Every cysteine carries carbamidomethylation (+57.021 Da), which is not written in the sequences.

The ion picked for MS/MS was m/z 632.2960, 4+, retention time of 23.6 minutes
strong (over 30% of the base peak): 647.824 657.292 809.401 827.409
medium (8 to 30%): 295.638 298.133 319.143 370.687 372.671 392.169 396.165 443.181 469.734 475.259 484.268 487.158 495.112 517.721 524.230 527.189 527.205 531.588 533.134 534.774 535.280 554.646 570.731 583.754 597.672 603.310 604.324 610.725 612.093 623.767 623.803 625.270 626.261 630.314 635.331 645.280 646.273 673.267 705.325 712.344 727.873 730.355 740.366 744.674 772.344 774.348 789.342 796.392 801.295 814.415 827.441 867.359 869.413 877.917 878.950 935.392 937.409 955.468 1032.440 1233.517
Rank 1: FMEQHVYPAEPELQSHQASAAR
ID confidence: 99%
PTMs: none
Formula: C110H164N32O35S
Calculated monoisotopic mass: 2525.1758 Da
Backbone bonds with an ion: 12 of 21
Peak assignments: y7(2+) = 370.687 | y9-NH3(2+) = 469.734 | y5 = 475.259 | internal PAEPE = 524.230 | y10(2+) = 534.774 | y10(2+) 13C = 535.280 | y6 = 603.310 | y12(2+) = 647.824 | b5 = 673.267 | y13(2+) = 712.344 | y7 = 740.366 | b6 = 772.344 | y15(2+) = 796.392 | y8-H2O = 809.401 | y8 = 827.409 | y16-NH3(2+) = 869.413 | y16(2+) = 877.917 | b7 = 935.392 | y9 = 955.468 | b8 = 1032.440

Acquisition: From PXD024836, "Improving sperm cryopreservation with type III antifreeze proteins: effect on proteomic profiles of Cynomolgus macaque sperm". Experimental condition: organism: Macaca fascicularis; material: sperm. The sample was digested using trypsin. Spectrometer: timsTOF Pro.